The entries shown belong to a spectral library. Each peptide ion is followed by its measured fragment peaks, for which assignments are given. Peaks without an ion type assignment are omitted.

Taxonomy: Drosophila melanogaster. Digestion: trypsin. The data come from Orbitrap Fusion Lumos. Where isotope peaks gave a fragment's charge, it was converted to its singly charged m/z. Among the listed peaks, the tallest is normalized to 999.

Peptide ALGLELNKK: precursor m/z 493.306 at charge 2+
  mz 129.102 intensity 74 "y1-H2O"
  mz 143.118 intensity 73 "internal LG-CO"
  mz 147.113 intensity 42 "y1"
  mz 157.133 intensity 561 "a2"
  mz 171.113 intensity 53 "internal LG"
  mz 185.129 intensity 184 "b2"
  mz 242.149 intensity 85 "b3"
  mz 300.157 intensity 56 "internal GLE"
  mz 457.789 intensity 113 "y8²⁺"
  mz 502.339 intensity 97 "y4"
  mz 631.381 intensity 196 "y5"
  mz 744.467 intensity 78 "y6"
  mz 801.483 intensity 999 "y7"
Confidence: near certain, 99%

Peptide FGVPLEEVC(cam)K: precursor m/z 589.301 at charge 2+
  mz 120.081 intensity 202 "immonium F"
  mz 205.097 intensity 380 "b2"
  mz 307.145 intensity 183 "y2"
  mz 437.720 intensity 772 "y7²⁺"
  mz 469.230 intensity 167 "internal PLEE"
  mz 664.300 intensity 292 "y5"
  mz 777.384 intensity 281 "y6"
  mz 874.432 intensity 999 "y7"
Confidence: near certain, 99%